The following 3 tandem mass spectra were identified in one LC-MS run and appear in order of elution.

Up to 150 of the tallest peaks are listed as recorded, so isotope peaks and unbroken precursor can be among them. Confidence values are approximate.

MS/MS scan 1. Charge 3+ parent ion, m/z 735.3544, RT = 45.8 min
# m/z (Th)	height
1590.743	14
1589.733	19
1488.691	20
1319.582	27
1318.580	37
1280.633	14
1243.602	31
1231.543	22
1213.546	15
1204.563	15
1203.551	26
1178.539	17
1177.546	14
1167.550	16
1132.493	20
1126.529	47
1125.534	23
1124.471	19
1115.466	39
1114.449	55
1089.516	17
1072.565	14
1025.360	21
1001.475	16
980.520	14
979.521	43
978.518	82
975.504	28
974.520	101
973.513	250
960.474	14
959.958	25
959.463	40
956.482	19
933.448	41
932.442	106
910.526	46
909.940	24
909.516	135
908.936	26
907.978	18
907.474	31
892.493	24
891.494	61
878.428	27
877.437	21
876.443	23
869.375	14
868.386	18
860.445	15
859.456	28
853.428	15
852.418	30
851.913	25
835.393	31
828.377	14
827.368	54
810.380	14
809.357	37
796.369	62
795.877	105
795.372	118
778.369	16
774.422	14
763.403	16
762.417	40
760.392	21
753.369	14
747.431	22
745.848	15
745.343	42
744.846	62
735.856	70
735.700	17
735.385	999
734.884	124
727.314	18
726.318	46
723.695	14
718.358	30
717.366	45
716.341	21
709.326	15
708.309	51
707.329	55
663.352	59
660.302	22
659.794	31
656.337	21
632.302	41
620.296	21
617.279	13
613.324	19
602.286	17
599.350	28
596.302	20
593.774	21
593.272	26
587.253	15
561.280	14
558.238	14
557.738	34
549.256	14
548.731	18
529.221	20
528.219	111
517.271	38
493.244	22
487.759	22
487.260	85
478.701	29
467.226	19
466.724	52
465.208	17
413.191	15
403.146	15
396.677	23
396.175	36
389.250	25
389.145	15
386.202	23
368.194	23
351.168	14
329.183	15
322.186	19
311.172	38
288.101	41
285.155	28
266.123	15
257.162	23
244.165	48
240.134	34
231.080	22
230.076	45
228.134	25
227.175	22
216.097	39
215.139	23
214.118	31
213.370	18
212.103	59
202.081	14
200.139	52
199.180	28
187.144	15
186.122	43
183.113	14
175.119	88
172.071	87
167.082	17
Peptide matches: {"HGAFDPTTM(ox)GTVPNVGLM(ox)AQK": "high"}
Mass error: +0.5 ppm; Cleavages seen: 9 of 20; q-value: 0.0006; Order taken from the database: H1-A3, P6-T7, M9-V12, P13-N14, G16-L17, M18-K21
Interpreted peaks: y4 (493.24); y6 +GL (663.35); y7 +V (762.42); y9 +PN (973.51); y9 2+ (487.26); b3 +HGA (266.12); b4 +F (413.19); b5 +D (528.22); b7 +PT (726.32); b8 +T (827.37); b12 (1231.54); y2-H2O (257.16); y3-NH3 (329.18); y6-CH4SO (599.35); y9-CH4SO (909.52); y9-NH3 (956.48); b7-H2O (708.31); b8-H2O (809.36); b9-H2O 2+ (478.70); b11-H2O (1114.45); b11-H2O 2+ (557.74); a12 (1203.55); internal-VPN (311.17); internal-PNVG (368.19); y9 2+ isotope (487.76); b5 isotope (529.22); b11-H2O 2+ isotope (558.24); b8 isotope (828.38); y9-CH4SO isotope (910.53); y9 isotope (974.52); a12 isotope (1204.56)

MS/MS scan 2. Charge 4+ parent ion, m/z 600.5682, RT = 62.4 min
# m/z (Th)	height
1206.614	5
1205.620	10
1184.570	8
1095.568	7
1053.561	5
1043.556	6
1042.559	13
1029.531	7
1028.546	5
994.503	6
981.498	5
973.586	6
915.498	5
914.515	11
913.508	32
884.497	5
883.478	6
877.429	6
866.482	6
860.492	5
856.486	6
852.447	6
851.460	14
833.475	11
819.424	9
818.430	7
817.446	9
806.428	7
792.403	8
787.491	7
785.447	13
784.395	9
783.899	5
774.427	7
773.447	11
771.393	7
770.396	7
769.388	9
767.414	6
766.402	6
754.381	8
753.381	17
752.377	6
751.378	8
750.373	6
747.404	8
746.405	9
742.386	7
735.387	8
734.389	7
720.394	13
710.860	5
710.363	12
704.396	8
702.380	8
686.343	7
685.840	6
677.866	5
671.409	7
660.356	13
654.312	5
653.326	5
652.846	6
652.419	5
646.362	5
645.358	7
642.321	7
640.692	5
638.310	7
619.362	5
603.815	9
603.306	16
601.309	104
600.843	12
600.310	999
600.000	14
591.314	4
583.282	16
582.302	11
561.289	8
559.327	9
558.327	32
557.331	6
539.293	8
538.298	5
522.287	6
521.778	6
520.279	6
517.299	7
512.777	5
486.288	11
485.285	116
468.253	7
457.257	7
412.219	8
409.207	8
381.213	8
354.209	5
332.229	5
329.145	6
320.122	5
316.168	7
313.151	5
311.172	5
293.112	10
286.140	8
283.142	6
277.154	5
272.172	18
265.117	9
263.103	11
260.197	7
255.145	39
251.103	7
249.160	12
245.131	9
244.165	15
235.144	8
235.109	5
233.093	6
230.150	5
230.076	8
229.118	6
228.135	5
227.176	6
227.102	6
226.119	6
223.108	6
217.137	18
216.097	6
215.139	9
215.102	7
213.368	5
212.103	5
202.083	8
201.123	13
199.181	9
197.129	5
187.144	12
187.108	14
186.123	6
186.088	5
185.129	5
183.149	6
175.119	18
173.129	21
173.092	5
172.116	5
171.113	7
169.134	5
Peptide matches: {"YLKDISLFDVYEGANLPEGKK": "very high"}
Mass error: +0.7 ppm; Cleavages seen: 14 of 20; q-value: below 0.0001; Order taken from the database: Y1-L2, K3-D4, I5-S6, P17-E18, G19-K21
Interpreted peaks: y3 +GKK (332.23); y5 +PE (558.33); y6 +L (671.41); y7 +N (785.45); y8 +A (856.49); y9 +G (913.51); y9 2+ (457.26); y10 +E (1042.56); y10 2+ (521.78); y11 +Y (1205.62); y11 2+ (603.31); y12 2+ +V (652.85); y13 2+ +D (710.36); y14 2+ +F (783.90); b2 +YL (277.15); b4 +KD (520.28); b6 +IS (720.39); b7 +L (833.48); b9 +FD (1095.57); y10-H2O 2+ (512.78); b6-H2O (702.38); a2 (249.16); internal-PEGK (412.22); y5 isotope (559.33); y13 2+ isotope (710.86); y14 2+ isotope (784.40); y9 isotope (914.52); y10 isotope (1043.56); y11 isotope (1206.61)

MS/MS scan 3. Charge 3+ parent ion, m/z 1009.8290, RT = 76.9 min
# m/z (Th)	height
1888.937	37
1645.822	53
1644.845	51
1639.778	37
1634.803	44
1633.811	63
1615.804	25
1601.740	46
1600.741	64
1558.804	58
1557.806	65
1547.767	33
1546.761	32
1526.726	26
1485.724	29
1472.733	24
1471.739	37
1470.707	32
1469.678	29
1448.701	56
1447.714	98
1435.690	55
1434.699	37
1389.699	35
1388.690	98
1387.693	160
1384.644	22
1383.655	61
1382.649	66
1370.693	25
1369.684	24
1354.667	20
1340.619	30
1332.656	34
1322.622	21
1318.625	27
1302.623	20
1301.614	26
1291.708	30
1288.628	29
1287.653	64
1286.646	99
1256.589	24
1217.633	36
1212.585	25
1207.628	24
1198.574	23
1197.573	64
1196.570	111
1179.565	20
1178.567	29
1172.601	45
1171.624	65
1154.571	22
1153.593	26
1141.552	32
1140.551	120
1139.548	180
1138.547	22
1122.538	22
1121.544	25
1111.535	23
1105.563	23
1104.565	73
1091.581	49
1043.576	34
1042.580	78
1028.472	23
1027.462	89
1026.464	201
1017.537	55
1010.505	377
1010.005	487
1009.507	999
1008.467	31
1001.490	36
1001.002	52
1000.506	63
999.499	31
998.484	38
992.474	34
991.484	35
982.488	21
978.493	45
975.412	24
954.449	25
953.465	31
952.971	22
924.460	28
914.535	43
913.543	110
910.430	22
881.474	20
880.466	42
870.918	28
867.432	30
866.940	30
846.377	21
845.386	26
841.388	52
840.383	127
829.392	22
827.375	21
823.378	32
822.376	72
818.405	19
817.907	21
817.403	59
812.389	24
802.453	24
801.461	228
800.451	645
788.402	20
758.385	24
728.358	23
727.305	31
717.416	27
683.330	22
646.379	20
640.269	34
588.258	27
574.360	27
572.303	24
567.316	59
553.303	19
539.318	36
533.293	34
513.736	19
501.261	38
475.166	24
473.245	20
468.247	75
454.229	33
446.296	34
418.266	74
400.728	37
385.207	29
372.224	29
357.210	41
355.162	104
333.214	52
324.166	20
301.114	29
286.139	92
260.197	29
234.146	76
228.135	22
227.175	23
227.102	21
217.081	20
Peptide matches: {"SVHSGGDSLWIGWSGLTDEEIPEELVSK": "very high"}
Mass error: +4.7 ppm; Cleavages seen: 18 of 27; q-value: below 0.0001; Order taken from the database: V2-H3, S4-D7, I21-E24, S27-K28
Interpreted peaks: y2 +SK (234.15); y3 +V (333.21); y4 +L (446.30); y8 (914.54); y10 +EE (1172.60); y15 (1645.82); y17 +GW (1888.94); y18 2+ +I (1001.49); y27 2+ (1470.71); b3 +SVH (324.17); b7 (640.27); b8 +S (727.31); b9 +L (840.38); b10 +W (1026.46); b10 2+ (513.74); b11 +I (1139.55); b12 +G (1196.57); b13 +W (1382.65); b14 +S (1469.68); b15 +G (1526.73); b16 +L (1639.78); b17 2+ +T (870.92); y12-H2O (1370.69); b9-H2O (822.38); b11-H2O (1121.54); b12-H2O (1178.57); a9 (812.39); internal-TDEE (475.17); b9-H2O isotope (823.38); b9 isotope (841.39); b10 isotope (1027.46); b10 2nd isotope (1028.47); b11-H2O isotope (1122.54); b11 isotope (1140.55); b11 2nd isotope (1141.55); b12-H2O isotope (1179.57); b12 isotope (1197.57); b12 2nd isotope (1198.57); b13 isotope (1383.66)
Likely interfering peptide: LGDVSVDDLSHYAIDGTIK (2+, m/z 1009.50): y2 (260.20); b3 (286.14); b4 (385.21); y4 (418.27); y5 (533.29); y6 (646.38); y7 (717.42); y9 (1017.54); y10 (1104.57); y13 (1447.71); b14 (1485.72); b15 (1600.74); y15 (1633.81)

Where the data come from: Derived from Maribacter sp. MAR_2009_72. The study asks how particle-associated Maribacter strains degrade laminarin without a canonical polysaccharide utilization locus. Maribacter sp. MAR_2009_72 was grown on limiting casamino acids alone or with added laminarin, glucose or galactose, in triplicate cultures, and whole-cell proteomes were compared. Sample details: strain: MAR_2009_72 (DSM 29384); material: cells; medium: HaHa_100V with 0.3 g/L casamino acids; treatment: galactose; dose: 2 g/L; time: harvest at OD600 0.25. Protease: trypsin. Fragmentation was carried out by HCD, with Q Exactive HF as the instrument.